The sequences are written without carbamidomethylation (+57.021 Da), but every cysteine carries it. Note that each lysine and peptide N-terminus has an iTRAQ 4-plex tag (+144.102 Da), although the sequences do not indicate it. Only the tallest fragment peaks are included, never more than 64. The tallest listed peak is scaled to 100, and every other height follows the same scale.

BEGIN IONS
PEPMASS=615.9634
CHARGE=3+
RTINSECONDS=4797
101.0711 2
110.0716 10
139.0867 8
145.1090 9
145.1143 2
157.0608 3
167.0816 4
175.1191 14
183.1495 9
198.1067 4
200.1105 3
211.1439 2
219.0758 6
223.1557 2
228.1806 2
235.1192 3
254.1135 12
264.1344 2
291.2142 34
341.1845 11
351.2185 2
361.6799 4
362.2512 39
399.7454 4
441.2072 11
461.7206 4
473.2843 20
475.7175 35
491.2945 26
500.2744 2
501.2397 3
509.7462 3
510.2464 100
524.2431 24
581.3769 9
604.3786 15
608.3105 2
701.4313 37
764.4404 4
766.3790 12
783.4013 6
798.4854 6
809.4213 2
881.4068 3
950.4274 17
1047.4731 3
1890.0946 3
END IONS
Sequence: RFCTGDS[Phospho]PPLEAK
Posterior probability: 0.99
Close rivals: none close
Theoretical neutral mass: 1844.8736 Da
Share of listed intensity explained: 58%
Cleavages seen: 9 of 12
Protein's organism: Mus musculus
Neutral mass: 1844.868 Da
Order not fixed by the main ion series: R1-C3, T4-G5
Matched peaks:
145.1090  cleaved tag
183.1495  int. PL-CO
211.1439  int. PL
291.2142  y1
351.2185  y5^2+
362.2512  y2
399.7454  y6^2+
441.2072  b6^2+
473.2843  y3-H2O
475.7175  b7-H3PO4^2+
491.2945  y3
524.2431  b8-H3PO4^2+
604.3786  y4
608.3105  b3
701.4313  y5
766.3790  b5
798.4854  y6
881.4068  b6
950.4274  b7-H3PO4
1047.4731  b8-H3PO4

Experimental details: The sample was obtained from Mus musculus. Digest: trypsin. Acquisition was done on Q Exactive.